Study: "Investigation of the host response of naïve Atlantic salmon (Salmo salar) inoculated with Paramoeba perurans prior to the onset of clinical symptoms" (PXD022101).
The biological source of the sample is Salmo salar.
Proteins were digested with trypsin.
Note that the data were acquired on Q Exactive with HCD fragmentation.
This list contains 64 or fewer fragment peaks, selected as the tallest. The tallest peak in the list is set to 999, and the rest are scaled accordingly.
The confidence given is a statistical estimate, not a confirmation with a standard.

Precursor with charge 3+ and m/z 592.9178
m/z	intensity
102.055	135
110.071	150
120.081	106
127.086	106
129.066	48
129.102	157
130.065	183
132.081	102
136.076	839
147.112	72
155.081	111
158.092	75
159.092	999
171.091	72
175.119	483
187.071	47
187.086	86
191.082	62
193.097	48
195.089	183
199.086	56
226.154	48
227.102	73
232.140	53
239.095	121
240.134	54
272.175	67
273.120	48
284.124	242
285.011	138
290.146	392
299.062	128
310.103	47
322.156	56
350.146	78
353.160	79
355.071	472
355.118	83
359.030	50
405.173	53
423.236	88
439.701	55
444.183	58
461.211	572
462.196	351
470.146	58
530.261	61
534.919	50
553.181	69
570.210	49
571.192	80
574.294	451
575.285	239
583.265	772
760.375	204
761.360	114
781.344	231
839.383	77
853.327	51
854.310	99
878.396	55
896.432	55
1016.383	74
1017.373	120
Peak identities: 102.055 = Imm-E, 110.071 = Imm-H, 127.086 = int PG-CO, 136.076 = Imm-Y, 155.081 = int PG, 158.092 = y1-NH3, 159.092 = Imm-W, 175.119 = y1, 187.071 = int GE, 195.089 = b2, 273.120 = y2-NH3, 284.124 = int PGE, 290.146 = y2, 355.118 = b3, 444.183 = y4-NH3, 461.211 = y4, 470.146 = b4, 553.181 = b5-H2O, 571.192 = b5, 574.294 = y5, 760.375 = y6, 854.310 = b8, 1017.373 = b9
Peptide candidates:
#1 GHC[Carbamidomethyl]N[Deamidated]TPGEYWLGNDR (0.98)
Mods: carbamidomethylation on C3 and deamidation on N4
Formula: C75H105N23O26S
Share of listed intensity explained: 54%
Cleavages seen: 10 of 14
Protein's organism: Salmo salar
Precursor neutral mass: 1775.732 Da